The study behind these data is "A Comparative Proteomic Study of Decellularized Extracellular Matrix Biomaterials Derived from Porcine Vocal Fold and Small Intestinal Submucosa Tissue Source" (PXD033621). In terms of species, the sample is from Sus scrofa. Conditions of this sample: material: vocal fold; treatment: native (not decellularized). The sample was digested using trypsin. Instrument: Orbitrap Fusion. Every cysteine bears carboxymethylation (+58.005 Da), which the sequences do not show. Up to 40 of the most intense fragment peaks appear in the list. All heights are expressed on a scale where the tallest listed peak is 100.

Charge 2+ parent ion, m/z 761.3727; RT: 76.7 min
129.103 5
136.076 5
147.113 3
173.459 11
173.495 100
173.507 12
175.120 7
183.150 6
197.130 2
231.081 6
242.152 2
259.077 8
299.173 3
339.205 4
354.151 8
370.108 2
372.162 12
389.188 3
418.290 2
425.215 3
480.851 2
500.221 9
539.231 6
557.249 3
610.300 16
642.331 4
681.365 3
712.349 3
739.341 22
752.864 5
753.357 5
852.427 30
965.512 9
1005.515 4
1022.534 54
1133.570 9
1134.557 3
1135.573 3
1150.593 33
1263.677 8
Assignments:
m/z 136.076: immonium Y
m/z 175.120: y1
m/z 231.081: a2
m/z 242.152: int. IQ
m/z 259.077: b2
m/z 299.173: int. IQG
m/z 339.205: int. PIQ
m/z 354.151: b3-H2O
m/z 372.162: b3
m/z 425.215: y3
m/z 500.221: b4
m/z 539.231: b5-H2O
m/z 557.249: b5
m/z 610.300: y5
m/z 739.341: y6
m/z 752.864: precursor-NH3(2+)
m/z 852.427: y7
m/z 965.512: y8
m/z 1005.515: y9-NH3
m/z 1022.534: y9
m/z 1133.570: y10-NH3
m/z 1150.593: y10
m/z 1263.677: y11
Peptide call: CPIQGLIEGQSYR
Conf.: confident
Mods: only the fixed ones
Elemental formula: C65H104N18O22S
Theoretical neutral mass: 1520.7293 Da
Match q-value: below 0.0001
Measured neutral mass: 1520.731 Da